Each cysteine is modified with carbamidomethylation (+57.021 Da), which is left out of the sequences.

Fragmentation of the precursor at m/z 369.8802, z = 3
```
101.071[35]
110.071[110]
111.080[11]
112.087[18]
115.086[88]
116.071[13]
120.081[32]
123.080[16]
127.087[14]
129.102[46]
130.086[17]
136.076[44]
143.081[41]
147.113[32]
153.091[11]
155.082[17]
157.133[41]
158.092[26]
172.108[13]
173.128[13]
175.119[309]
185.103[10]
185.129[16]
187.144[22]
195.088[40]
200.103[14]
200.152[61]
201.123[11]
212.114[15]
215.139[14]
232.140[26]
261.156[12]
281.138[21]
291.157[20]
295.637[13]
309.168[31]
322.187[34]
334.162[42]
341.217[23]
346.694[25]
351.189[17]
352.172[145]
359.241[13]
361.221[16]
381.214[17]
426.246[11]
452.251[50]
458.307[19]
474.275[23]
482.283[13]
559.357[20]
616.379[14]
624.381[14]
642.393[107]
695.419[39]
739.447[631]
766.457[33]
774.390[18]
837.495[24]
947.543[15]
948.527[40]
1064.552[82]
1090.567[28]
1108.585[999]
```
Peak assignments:
* 147.113 = y1 +K
* 261.156 = y2 +N
* 624.381 = y5 +LHL
* 695.419 = y6 +A
* 766.457 = y7 +A
* 837.495 = y8 +A
* 143.081 = b2 +AA
* 129.102 = y1-H2O
* 130.086 = y1-NH3
* 948.527 = y9-NH3
* 115.086 = a2
* 101.071 = imm(Q)
* 110.071 = imm(H)
Possible peptides:
* AAQAAALHLNK, 90%
Molecular formula: C48H82N16O14 | Calculated mass: 1106.6196 Da | Precursor error: -0.8 ppm | Share of listed intensity explained: 14% | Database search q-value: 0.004 | Residues the ladder does not order: L7-L9

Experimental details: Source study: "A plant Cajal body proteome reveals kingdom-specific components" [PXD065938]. The sample was prepared from Nicotiana benthamiana. The sample: material: leaf nuclear fractions and isolated Cajal bodies; extract: fluorescence-activated sorted nuclei and particles, crosslink reversed; method: label-free, Orbitrap Exploris 480, top20 HCD; pooled peak list. The protein sample was treated with trypsin for digestion. Fragments with a clear isotope pattern were recalculated as singly charged ions.